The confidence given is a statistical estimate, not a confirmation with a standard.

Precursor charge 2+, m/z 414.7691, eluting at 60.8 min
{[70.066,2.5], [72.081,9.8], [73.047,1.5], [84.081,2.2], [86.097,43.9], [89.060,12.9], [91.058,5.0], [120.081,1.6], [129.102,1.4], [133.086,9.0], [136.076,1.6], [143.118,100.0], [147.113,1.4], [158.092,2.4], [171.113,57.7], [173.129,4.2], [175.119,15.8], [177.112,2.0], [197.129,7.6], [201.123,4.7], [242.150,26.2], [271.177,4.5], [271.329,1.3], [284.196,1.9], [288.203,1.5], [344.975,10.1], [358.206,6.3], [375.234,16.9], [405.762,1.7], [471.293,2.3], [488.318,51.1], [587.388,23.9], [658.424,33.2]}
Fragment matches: 72.081 is Imm-V; 86.097 is Imm-L/I; 143.118 is a2; 158.092 is y1-NH3; 171.113 is b2; 173.129 is internal LS-CO; 175.119 is y1; 201.123 is internal LS; 242.150 is b3; 271.177 is y2-NH3; 284.196 is internal LAV; 288.203 is y2; 358.206 is y3-NH3; 375.234 is y3; 405.762 is parent-H2O^2; 471.293 is y4-NH3; 488.318 is y4; 587.388 is y5; 658.424 is y6
Proposed sequence: GLAVLSLR (firm)
Error: +0.9 ppm
Backbone bonds with an ion: 6 of 7
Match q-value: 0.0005
Protein's organism: Dreissena polymorpha
Residues whose order the peaks leave open: G1-L2

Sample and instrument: Source organism: Dreissena polymorpha. For digestion, trypsin was used. The experiment used Q Exactive HF as its mass spectrometer.